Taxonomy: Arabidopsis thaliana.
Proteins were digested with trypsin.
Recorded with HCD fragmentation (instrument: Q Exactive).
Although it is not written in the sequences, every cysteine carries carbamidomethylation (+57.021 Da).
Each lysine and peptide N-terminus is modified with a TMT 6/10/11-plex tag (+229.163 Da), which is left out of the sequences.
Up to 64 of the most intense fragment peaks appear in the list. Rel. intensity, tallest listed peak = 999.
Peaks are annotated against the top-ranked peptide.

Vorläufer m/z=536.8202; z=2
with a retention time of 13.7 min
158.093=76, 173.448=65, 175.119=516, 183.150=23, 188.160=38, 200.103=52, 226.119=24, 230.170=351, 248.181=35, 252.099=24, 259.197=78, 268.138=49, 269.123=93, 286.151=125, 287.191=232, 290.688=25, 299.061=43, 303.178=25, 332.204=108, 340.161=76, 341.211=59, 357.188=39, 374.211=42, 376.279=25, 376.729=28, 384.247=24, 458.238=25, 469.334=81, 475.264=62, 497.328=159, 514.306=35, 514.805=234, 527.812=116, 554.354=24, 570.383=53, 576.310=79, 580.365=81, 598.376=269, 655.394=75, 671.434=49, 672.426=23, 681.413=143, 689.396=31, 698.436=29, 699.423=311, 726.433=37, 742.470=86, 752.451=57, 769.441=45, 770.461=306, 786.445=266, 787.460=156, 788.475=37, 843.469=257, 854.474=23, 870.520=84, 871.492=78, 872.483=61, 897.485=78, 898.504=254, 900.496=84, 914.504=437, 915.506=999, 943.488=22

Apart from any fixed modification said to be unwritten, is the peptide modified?
No modification to report.

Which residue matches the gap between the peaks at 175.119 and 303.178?
A gap of 128.059 fits glutamine (Q), residue mass 128.059.

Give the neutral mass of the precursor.
Applying (m/z − 1.00728) × 2 yields 1071.626 Da.

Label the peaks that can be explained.
175.119 y1, 303.178 y2, 374.211 y3, 475.264 y4, 576.310 y5, 689.396 y6, 786.445 y7, 287.191 b1, 384.247 b2, 497.328 b3, 598.376 b4, 699.423 b5, 770.461 b6, 158.093 y1-NH3, 286.151 y2-NH3, 357.188 y3-NH3, 458.238 y4-NH3, 580.365 b4-H2O, 681.413 b5-H2O, 752.451 b6-H2O, 259.197 a1, 469.334 a3, 570.383 a4, 742.470 a6, 527.812 precursor-H2O^2+, 200.103 internal-AQ, 230.170 intact tag

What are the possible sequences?
GPLTTAQR [confident, 99%]

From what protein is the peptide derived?
Ribonuclease TUDOR 1 (TSN1, Q8VZG7), residues 251 to 258 (other genes whose proteins hold it: 4).

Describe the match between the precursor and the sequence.
Calculated m/z: 536.8193; error: +1.8 ppm.